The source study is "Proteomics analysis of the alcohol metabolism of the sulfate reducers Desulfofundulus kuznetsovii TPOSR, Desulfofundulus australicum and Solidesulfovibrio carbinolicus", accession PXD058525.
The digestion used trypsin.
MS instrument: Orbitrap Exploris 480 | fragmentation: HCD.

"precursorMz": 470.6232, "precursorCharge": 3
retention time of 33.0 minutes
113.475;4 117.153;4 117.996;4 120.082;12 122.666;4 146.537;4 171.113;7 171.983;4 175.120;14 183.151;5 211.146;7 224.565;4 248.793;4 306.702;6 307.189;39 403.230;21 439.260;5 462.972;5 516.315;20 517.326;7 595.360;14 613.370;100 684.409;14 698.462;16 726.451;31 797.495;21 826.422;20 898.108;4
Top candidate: LRLETIAPLLDR
Reliability: 99%
Formula: C63H112N18O18; Monoisotopic mass: 1408.8402 Da; Error: +5.4 ppm; Intensity explained: 77%; Backbone bonds with an ion: 6 of 11; Measured neutral mass: 1408.848 Da; Order not shown by the fragments: L1-T5, L10-D11
Identified fragments: [(175.120, "y1 +R"), (403.230, "y3 +LD"), (516.315, "y4 +L"), (684.409, "y6 +AP"), (613.370, "b5"), (307.189, "b5²⁺"), (726.451, "b6 +I"), (797.495, "b7 +A"), (595.360, "b5-H2O"), (439.260, "b8-NH3²⁺"), (698.462, "a6"), (183.151, "internal-PL-CO"), (211.146, "internal-PL")]